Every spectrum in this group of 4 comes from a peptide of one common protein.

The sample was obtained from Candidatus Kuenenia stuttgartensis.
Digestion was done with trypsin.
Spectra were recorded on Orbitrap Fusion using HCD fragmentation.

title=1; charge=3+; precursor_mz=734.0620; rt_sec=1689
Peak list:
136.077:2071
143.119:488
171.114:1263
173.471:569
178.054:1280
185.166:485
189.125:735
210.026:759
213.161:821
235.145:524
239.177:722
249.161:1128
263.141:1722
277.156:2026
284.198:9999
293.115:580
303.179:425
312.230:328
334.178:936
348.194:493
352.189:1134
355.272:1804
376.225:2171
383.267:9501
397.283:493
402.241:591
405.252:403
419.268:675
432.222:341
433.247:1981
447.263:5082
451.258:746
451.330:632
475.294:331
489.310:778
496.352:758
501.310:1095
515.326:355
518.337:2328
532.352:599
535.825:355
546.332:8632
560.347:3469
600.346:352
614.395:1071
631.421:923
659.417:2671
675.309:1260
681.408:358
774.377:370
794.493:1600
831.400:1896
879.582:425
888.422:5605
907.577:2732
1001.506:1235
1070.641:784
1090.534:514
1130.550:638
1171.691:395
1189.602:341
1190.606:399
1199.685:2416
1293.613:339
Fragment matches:
303.179  y3
432.222  y4
675.309  y6
774.377  y7
831.400  y8
888.422  y9
1001.506  y10
1130.550  y11
1293.613  y12
171.114  b2
681.408  b7
794.493  b8
907.577  b9
1070.641  b10
535.825  b10^2
1199.685  b11
600.346  b11^2
143.119  a2
879.582  a9
1171.691  a11
136.077  immonium Y
Call: AVVRPGTILYEIGGVNEEGAR
Posterior probability: 99%

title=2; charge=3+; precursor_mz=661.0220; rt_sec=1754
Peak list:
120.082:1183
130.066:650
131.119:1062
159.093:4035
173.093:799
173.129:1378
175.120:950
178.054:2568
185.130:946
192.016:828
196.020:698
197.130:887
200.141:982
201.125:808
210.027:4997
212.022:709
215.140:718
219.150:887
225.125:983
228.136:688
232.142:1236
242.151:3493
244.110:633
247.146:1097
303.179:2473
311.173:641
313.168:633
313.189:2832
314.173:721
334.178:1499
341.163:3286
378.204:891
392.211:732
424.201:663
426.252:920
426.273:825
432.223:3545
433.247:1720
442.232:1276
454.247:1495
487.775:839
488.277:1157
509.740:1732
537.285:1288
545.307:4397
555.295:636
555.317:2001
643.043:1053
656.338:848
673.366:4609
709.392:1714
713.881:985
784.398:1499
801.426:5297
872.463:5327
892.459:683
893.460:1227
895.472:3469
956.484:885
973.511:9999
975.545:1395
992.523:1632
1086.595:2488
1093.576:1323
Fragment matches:
175.120  y1
232.142  y2
303.179  y3
432.223  y4
545.307  y5
673.366  y6
801.426  y7
872.463  y8
973.511  y9
1086.595  y10
713.881  y13^2
242.151  b2
313.189  b3
426.273  b4
555.317  b5
709.392  b7
895.472  b8
656.338  y6-NH3
784.398  y7-NH3
392.211  y7-H2O^2
956.484  y9-NH3
225.125  b2-NH3
173.093  internal TA
185.130  internal AL
197.130  internal IT-H2O
215.140  internal IT
244.110  internal GW
314.173  internal ALE
341.163  internal PGW
442.232  internal QALE
454.247  internal PGWI
555.295  internal PGWIT
159.093  immonium W
Call: LQALEPGWITAQQIEAGR
Posterior probability: 99%

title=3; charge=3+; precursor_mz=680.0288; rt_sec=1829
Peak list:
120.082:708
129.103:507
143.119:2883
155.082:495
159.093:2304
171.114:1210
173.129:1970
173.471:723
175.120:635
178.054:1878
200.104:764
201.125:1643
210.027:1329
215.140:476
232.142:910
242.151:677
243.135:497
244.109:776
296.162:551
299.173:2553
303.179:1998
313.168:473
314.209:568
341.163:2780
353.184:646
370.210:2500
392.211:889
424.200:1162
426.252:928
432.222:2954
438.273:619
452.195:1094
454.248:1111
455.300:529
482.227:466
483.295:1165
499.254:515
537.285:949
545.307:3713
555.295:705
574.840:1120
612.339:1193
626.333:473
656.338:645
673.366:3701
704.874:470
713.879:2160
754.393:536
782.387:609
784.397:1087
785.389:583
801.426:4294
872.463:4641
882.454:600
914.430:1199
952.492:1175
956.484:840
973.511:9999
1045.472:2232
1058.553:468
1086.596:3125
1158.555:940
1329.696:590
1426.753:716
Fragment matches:
175.120  y1
232.142  y2
303.179  y3
432.222  y4
545.307  y5
673.366  y6
801.426  y7
872.463  y8
973.511  y9
1086.596  y10
1329.696  y12
1426.753  y13
713.879  y13^2
171.114  b2
299.173  b3
370.210  b4
483.295  b5
612.339  b6
952.492  b9
656.338  y6-NH3
784.397  y7-NH3
392.211  y7-H2O^2
956.484  y9-NH3
704.874  y13-H2O^2
353.184  b4-NH3
143.119  a2
455.300  a5
155.082  internal PG
200.104  internal QA
215.140  internal IT
242.151  internal LQ
243.135  internal LE
244.109  internal GW
341.163  internal PGW
454.248  internal PGWI
499.254  internal QQIE
555.295  internal PGWIT
626.333  internal PGWITA
159.093  immonium W
Call: GLQALEPGWITAQQIEAGR
Posterior probability: 99%

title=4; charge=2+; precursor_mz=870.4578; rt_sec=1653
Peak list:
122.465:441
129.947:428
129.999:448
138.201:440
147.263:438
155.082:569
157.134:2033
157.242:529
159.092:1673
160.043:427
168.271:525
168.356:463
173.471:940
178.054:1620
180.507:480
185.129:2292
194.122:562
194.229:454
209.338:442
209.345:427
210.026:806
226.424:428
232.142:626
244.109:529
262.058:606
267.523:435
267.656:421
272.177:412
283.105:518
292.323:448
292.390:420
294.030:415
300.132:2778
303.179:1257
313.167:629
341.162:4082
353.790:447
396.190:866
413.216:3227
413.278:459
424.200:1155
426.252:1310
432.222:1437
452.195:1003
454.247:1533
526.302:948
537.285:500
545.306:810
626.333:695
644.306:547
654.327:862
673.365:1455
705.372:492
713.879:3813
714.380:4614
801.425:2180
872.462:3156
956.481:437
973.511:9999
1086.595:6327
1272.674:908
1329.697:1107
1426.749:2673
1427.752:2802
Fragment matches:
232.142  y2
303.179  y3
432.222  y4
545.306  y5
673.365  y6
801.425  y7
872.462  y8
973.511  y9
1086.595  y10
1272.674  y11
1329.697  y12
1426.749  y13
713.879  y13^2
185.129  b2
654.327  b6
956.481  y9-NH3
705.372  y13-NH3^2
157.134  a2
626.333  a6
155.082  internal PG
244.109  internal GW
341.162  internal PGW
454.247  internal PGWI
159.092  immonium W
714.380  y13^2 isotope
1427.752  y13 isotope
Call: ALEPGWITAQQIEAGR
Posterior probability: 99%

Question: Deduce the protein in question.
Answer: Large ribosomal subunit protein uL16 (rplP, A0A2C9CHS5, Kuenenia stuttgartiensis).

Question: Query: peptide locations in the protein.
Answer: GLQALEPGWITAQQIEAGR (34-52), LQALEPGWITAQQIEAGR (35-52), ALEPGWITAQQIEAGR (37-52), AVVRPGTILYEIGGVNEEGAR (96-116).

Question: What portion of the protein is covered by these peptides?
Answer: 40 of 139 residues, which is 29%.